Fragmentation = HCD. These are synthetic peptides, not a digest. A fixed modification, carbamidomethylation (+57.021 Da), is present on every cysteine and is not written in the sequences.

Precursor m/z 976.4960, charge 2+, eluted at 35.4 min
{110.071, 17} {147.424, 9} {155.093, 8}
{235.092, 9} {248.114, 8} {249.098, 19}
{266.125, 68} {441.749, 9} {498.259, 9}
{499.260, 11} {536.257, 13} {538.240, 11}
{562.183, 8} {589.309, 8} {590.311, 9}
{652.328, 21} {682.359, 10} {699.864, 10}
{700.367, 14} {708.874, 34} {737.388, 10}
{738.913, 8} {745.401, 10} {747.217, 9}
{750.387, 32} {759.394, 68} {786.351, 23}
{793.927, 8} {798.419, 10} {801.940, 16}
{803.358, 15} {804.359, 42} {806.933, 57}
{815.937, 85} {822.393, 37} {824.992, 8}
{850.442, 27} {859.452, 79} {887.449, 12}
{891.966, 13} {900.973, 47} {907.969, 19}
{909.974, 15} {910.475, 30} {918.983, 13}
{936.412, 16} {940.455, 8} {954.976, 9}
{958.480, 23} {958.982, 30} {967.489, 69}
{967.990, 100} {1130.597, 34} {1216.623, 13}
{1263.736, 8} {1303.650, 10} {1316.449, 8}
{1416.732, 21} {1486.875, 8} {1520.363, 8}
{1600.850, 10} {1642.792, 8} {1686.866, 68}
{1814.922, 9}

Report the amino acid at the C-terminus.
D, aspartate.

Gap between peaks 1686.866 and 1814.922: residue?
Subtraction gives 128.056, which matches the residue mass of glutamine (Q) (128.059).

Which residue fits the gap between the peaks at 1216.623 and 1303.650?
The interval measures 87.027 and matches serine (S), residue mass 87.032.

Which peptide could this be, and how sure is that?
HQSGQQRPPSISITLSTD - 0.99

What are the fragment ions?
235.09: y2; 536.26: y5; 1130.60: y11; 1686.87: y16; 1814.92: y17; 907.97: y17++; 266.13: b2; 538.24: b5; 822.39: b7; 1216.62: b11; 1303.65: b12; 652.33: b12++; 1416.73: b13; 708.87: b13++; 759.39: b14++; 815.94: b15++; 859.45: b16++; 909.97: b17++; 248.11: b2-H2O; 249.10: b2-NH3; 699.86: b13-H2O++; 750.39: b14-H2O++; 806.93: b15-H2O++; 850.44: b16-H2O++; 900.97: b17-H2O++; 967.49: precursor-H2O++; 967.99: precursor-NH3++; 110.07: H immonium; 700.37: b13-H2O++ 13C; 910.48: b17++ 13C

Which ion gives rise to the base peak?
The m/z 967.990 peak is precursor-NH3++, meaning the whole peptide after loss of ammonia.

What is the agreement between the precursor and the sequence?
Using the theoretical m/z of 976.4952, one obtains an error of +0.8 ppm.

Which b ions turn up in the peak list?
b2, b5, b7, b11, b12, b13, b14, b15, b16 and b17.

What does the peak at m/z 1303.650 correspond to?
The m/z 1303.650 peak is b12, meaning the first 12 residues (HQSGQQRPPSIS), charge 1+.